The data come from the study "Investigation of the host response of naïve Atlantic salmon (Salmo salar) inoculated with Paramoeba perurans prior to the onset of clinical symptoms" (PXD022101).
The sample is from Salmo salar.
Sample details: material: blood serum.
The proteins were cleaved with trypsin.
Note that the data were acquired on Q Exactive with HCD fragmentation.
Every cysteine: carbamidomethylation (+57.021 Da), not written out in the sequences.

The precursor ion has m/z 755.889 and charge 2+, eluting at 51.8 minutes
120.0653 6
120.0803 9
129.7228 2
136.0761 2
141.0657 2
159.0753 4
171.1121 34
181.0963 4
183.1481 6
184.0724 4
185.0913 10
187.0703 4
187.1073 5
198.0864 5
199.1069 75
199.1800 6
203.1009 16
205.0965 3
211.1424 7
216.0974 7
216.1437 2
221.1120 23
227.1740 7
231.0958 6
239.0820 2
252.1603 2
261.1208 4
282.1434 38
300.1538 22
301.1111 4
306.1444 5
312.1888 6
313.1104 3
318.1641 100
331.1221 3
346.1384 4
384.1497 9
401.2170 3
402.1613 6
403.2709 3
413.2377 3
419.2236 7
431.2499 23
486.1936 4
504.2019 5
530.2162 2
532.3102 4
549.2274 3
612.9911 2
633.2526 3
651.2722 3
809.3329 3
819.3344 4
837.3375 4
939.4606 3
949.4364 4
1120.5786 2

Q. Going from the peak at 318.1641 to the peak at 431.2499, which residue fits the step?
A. With a residue mass of 113.0841, leucine or isoleucine (L/I) matches the gap of 113.0858.

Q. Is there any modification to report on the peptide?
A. None.

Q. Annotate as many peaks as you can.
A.
- 120.0653: y1
- 120.0803: immonium F
- 159.0753: a2
- 171.1121: internal PT-CO
- 181.0963: internal PT-H2O
- 183.1481: internal LP-CO
- 187.0703: b2
- 198.0864: internal NT-H2O
- 199.1069: internal PT
- 199.1800: internal LI-CO
- 203.1009: y2-H2O
- 205.0965: internal GF
- 211.1424: internal LP
- 216.0974: internal NT
- 221.1120: y2
- 227.1740: internal LI
- 300.1538: y3-H2O
- 301.1111: b3
- 306.1444: internal FTG
- 312.1888: internal LPT
- 313.1104: internal DNT-H2O
- 318.1641: y3
- 331.1221: internal DNT
- 384.1497: b4-H2O
- 402.1613: b4
- 413.2377: y4-H2O
- 419.2236: internal TGFL
- 431.2499: y4
- 549.2274: b5
- 633.2526: b6-NH3
- 837.3375: b8-NH3
- 949.4364: b9-H2O

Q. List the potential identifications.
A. ADNTFTGFLILPTT
Conf.: 99%

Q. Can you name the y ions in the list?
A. y1, y2, y3 and y4.

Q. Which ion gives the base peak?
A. m/z: 318.1641 | Ion: y3 | Description: the last 3 residues (PTT), charge 1+

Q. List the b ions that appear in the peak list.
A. b2, b3, b4 and b5.